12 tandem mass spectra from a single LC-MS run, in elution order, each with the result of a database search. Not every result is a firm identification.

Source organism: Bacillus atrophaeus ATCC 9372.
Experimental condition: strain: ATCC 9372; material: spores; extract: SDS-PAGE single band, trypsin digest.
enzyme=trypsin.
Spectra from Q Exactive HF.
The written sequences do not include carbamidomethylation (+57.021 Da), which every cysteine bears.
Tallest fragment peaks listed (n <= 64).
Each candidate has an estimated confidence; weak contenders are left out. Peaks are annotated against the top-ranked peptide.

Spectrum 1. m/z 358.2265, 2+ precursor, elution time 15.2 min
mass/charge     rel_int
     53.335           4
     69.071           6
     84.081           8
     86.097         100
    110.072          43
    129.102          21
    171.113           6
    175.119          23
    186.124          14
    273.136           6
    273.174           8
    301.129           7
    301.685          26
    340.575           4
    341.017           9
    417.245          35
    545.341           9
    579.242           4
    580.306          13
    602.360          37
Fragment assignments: y4 417.245, y5 +K 545.341, y5 2+ 273.174, b2 +GI 171.113, y1-H2O 129.102, imm. K-NH3 84.081, imm. L/I 86.097
Rank 1: GIKQAAK
Confidence in the match: moderate

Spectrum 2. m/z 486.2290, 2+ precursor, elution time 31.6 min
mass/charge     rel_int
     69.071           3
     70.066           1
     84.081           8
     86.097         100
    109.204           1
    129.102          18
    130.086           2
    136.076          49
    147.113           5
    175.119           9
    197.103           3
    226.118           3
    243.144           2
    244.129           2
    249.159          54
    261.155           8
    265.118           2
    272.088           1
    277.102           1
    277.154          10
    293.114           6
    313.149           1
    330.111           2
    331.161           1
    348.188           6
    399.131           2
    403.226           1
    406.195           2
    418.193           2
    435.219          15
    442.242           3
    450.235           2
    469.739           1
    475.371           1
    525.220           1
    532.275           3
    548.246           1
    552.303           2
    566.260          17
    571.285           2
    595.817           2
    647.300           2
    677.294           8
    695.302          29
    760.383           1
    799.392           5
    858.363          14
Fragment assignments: y1 +K 147.113, y2 +N 261.155, y3 +S 348.188, y4 +S 435.219, y5 +M 566.260, y6 +E 695.302, y7 +Y 858.363, b2 +IY 277.154, b3 +E 406.195, y1-H2O 129.102, y1-NH3 130.086, y2-H2O 243.144, y2-NH3 244.129, y3-NH3 331.161, y4-NH3 418.193, y5-H2O 548.246, y6-H2O 677.294, a2 249.159, int. YE-CO 265.118, int. YE 293.114, imm. K-NH3 84.081, imm. L/I 86.097, imm. Y 136.076
Rank 1: IYEMSSNK
Confidence in the match: very strong
Share of listed intensity explained: 87%; Source protein: CotJC protein (BATR1942_10415, A0ABM5LYM1)

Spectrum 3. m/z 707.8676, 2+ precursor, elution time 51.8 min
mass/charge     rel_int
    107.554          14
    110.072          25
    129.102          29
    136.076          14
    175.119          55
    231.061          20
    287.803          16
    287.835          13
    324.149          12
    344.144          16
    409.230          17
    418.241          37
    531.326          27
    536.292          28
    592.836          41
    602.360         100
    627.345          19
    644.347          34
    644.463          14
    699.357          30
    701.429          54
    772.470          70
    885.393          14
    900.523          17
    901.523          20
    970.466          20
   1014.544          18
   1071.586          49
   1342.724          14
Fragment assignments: y1 +R 175.119, y3 +KD 418.241, y4 +L 531.326, y5 +A 602.360, y6 +V 701.429, y7 +A 772.470, y8 +Q 900.523, y10 +GN 1071.586, y10 2+ 536.292, y11 2+ +L 592.836, b2 +DD 231.061, b3 +L 344.144, prec-NH3 2+ 699.357
Rank 1: DDLGNQAVALKDR
Confidence in the match: very strong
Share of listed intensity explained: 65%; Source protein: YtxH domain-containing protein (BATR1942_12695, A0ABM5M045)

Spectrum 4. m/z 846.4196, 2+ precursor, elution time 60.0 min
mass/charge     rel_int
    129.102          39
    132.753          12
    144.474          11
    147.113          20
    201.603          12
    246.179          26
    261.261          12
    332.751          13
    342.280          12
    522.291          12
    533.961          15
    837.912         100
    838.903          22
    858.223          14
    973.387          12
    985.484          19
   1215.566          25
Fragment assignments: y1 +K 147.113, y2 +V 246.179, y4 +FE 522.291, y8 985.484, y10 +TE 1215.566, y1-H2O 129.102, prec-NH3 2+ 837.912
Rank 1: QGYKTEYQTAFEVK
Confidence in the match: strong
Share of listed intensity explained: 64%; Source protein: DUF3298/DUF4163 domain-containing protein (BATR1942_17535, A0ABM5M2H0)

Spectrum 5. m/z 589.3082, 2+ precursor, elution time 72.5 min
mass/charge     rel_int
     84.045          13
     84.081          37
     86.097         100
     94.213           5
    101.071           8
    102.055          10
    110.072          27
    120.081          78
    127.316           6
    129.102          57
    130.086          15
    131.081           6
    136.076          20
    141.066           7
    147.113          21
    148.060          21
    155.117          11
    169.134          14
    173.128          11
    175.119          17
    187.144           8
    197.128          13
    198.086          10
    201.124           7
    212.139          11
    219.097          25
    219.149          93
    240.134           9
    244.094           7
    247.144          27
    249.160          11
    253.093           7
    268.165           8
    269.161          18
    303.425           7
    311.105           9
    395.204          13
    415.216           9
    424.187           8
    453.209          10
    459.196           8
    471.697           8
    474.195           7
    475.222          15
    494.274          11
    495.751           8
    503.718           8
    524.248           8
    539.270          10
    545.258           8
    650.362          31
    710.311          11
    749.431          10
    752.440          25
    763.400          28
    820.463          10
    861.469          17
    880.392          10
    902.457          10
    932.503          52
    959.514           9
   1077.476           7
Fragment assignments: y1 +E 148.060, y2 +A 219.097, y4 +PV 415.216, b7 763.400, b9 +PV 959.514, imm. E-H2O 84.045, imm. K-NH3 84.081, imm. L/I 86.097, imm. E 102.055, imm. Y 136.076
Rank 1: KYDGSVLPVAE
Confidence in the match: strong
Share of listed intensity explained: 25%; Source protein: Lipoprotein (BATR1942_14285, A0ABN3ZES5)

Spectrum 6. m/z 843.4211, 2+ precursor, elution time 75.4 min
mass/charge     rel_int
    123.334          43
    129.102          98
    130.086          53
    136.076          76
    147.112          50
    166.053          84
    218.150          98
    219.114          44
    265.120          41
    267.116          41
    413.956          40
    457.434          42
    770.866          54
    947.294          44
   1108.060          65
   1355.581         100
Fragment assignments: y1 +K 147.112, y2 +A 218.150, b11 1355.581, y1-H2O 129.102, y1-NH3 130.086, imm. Y 136.076
Rank 1: TNFREDCLYVGIAK
Confidence in the match: weak

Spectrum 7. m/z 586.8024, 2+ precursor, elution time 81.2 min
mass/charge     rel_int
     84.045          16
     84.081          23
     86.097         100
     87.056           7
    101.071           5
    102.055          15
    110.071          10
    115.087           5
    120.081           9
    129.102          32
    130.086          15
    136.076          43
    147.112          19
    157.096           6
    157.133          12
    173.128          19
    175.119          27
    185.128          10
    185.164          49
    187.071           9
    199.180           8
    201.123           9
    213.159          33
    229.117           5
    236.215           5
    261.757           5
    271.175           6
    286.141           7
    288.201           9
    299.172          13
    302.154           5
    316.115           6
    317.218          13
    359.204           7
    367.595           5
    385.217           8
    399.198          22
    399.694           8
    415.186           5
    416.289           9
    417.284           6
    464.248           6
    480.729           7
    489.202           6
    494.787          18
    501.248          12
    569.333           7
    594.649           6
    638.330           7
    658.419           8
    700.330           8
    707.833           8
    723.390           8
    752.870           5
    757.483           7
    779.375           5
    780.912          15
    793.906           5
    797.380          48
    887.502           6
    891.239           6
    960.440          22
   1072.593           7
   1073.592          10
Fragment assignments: y1 +K 147.112, y6 700.330, y7 +P 797.380, y7 2+ 399.198, y8 +Y 960.440, y8 2+ 480.729, b2 +IV 213.159, y1-H2O 129.102, y1-NH3 130.086, y7-H2O 779.375, a2 185.164, int. EG 187.071, imm. E-H2O 84.045, imm. K-NH3 84.081, imm. L/I 86.097, imm. E 102.055, imm. F 120.081, imm. Y 136.076
Rank 1: IVYPGFEGYK
Confidence in the match: strong
Share of listed intensity explained: 55%; Source protein: 3'-5' exonuclease DinG (dinG, A0ABN3ZB45)

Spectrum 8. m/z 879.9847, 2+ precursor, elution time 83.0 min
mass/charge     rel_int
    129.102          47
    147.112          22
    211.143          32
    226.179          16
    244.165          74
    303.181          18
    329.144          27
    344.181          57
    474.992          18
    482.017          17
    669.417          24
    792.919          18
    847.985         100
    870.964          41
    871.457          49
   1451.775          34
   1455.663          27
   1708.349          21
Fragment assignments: y1 +K 147.112, y2 +P 244.165, y1-H2O 129.102, prec-CH4SO 2+ 847.985, prec-H2O 2+ 870.964, prec-NH3 2+ 871.457
Rank 1: KRNEILQLM(+15.99)MIEPK
Confidence in the match: very weak
Also possible: KRNEILQLMM(+15.99)IEPK (very weak)
The doubt is over which residue is modified.

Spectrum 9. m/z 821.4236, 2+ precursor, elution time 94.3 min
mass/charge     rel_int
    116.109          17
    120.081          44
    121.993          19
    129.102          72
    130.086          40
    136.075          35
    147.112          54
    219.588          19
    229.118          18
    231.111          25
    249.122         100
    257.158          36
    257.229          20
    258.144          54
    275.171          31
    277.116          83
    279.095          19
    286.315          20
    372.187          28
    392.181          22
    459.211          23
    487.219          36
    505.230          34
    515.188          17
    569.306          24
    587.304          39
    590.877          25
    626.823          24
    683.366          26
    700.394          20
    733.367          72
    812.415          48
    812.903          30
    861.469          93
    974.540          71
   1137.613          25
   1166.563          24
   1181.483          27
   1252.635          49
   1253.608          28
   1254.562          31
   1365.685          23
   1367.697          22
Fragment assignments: y1 +K 147.112, y2 +Q 275.171, y6 733.367, y7 +K 861.469, y8 +L 974.540, y9 +Y 1137.613, y9 2+ 569.306, y10 +D 1252.635, y10 2+ 626.823, y11 2+ +L 683.366, b2 +EF 277.116, b4 +LD 505.230, b11 1367.697, y1-H2O 129.102, y1-NH3 130.086, y2-H2O 257.158, y2-NH3 258.144, b3-H2O 372.187, b4-H2O 487.219, a2 249.122, prec-H2O 2+ 812.415, prec-NH3 2+ 812.903, int. LD 229.118, int. DY 279.095, int. LDY 392.181, int. SEEI 459.211, imm. F 120.081, imm. Y 136.075
Rank 1: EFLDYLKSEEIQK
Confidence in the match: very strong
Share of listed intensity explained: 77%; Source protein: Phosphate-binding protein (BATR1942_10810, A0ABM5LZ73)

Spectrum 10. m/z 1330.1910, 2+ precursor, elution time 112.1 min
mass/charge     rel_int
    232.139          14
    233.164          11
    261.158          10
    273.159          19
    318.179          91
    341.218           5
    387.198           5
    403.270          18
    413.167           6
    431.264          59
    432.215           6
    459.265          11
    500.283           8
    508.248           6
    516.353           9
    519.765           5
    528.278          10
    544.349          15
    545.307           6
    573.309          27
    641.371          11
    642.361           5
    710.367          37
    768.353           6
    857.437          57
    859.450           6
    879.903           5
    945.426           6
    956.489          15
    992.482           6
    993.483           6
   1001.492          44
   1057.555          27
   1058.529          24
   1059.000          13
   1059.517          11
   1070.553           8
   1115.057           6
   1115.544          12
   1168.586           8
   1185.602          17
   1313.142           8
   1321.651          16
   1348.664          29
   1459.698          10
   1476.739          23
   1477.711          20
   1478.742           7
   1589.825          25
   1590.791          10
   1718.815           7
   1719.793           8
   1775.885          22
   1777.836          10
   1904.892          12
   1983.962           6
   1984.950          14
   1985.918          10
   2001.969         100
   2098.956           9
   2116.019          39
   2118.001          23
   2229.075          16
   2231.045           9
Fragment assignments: y2 +GR 232.139, y4 +NI 459.265, y5 +N 573.309, y6 +H 710.367, y7 +F 857.437, y8 +V 956.489, y9 +T 1057.555, y10 +Q 1185.602, y11 +Y 1348.664, y12 +Q 1476.739, y13 +L 1589.825, y15 +GE 1775.885, y16 +E 1904.892, y17 +P 2001.969, y17 2+ 1001.492, y18 +N 2116.019, y18 2+ 1058.529, y19 +I 2229.075, y19 2+ 1115.057, b3 +GLF 318.179, b4 +I 431.264, b5 +I 544.349, b10 1070.553, y10-NH3 1168.586, y12-NH3 1459.698, y17-H2O 1983.962, y17-NH3 1984.950, y17-H2O 2+ 992.482, y18-NH3 2098.956, b6-NH3 641.371, a4 403.270, a5 516.353, prec-NH3 2+ 1321.651, int. LF-CO 233.164, int. LF 261.158, int. IIN 341.218, int. PEGE 413.167
Rank 1: GLFIINPEGELQYQTVFHNNIGR
Confidence in the match: very strong
Share of listed intensity explained: 78%; Source protein: 2-cys peroxiredoxin (BATR1942_04875, A0ABM5LVR2)

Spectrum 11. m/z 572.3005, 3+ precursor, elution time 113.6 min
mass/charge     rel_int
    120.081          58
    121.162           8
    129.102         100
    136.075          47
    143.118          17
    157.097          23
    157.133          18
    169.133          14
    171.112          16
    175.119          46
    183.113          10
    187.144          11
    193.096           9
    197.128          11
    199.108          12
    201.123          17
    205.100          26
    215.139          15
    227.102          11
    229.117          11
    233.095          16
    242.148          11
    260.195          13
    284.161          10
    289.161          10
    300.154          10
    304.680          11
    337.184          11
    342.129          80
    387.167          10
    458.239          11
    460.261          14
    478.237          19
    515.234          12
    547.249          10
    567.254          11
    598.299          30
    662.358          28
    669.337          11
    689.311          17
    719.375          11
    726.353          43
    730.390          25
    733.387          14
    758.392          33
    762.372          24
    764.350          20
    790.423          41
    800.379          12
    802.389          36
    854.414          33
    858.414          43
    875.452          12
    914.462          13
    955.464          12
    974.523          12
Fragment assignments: y1 +R 175.119, y4 +LM(+15.99)Y 598.299, y5 +A 669.337, y6 +G 726.353, y8 +GA 854.414, b2 +TM 233.095, y6-CH4SO 662.358, y8-CH4SO 790.423, y14-NH3 2+ 733.387, a2 205.100, int. LGA 242.148, imm. Y 136.075
Rank 1: TMTSLLTLGAGALM(+15.99)YR
Confidence in the match: strong
Share of listed intensity explained: 29%; Source protein: DUF3918 domain-containing protein (BATR1942_11450, A0ABN3ZAP9)

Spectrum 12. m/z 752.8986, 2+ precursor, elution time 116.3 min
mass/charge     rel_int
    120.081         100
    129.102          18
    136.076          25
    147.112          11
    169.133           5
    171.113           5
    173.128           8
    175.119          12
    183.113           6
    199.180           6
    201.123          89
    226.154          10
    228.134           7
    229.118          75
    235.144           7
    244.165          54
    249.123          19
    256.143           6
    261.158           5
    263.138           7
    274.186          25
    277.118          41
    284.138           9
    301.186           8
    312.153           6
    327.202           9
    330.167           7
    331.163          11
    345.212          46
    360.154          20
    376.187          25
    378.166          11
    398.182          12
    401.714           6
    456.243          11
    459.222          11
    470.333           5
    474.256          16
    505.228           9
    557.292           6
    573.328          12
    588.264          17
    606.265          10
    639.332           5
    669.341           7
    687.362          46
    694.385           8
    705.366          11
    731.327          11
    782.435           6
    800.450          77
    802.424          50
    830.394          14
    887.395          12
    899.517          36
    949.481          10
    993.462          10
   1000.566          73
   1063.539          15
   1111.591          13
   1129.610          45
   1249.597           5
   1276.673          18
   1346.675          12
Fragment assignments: y1 +K 147.112, y2 +P 244.165, y3 +T 345.212, y4 +E 474.256, y5 +V 573.328, y6 +N 687.362, y7 +L 800.450, y8 +V 899.517, y9 +T 1000.566, y10 +E 1129.610, y11 +F 1276.673, b2 +DL 229.118, b3 +F 376.187, b4 +E 505.228, y1-H2O 129.102, y2-H2O 226.154, y3-H2O 327.202, y4-H2O 456.243, y7-H2O 782.435, y10-H2O 1111.591, b5-H2O 588.264, a2 201.123, int. LN 228.134, int. FE-CO 249.123, int. LF 261.158, int. FE 277.118, int. ETV-H2O 312.153, int. ETV 330.167, int. FET-H2O 360.154, int. FET 378.166, imm. F 120.081
Rank 1: DLFETVLNVETPK
Confidence in the match: very strong
Share of listed intensity explained: 72%; Source protein: Glucose-6-phosphate isomerase (pgi, A0ABM5M0D8)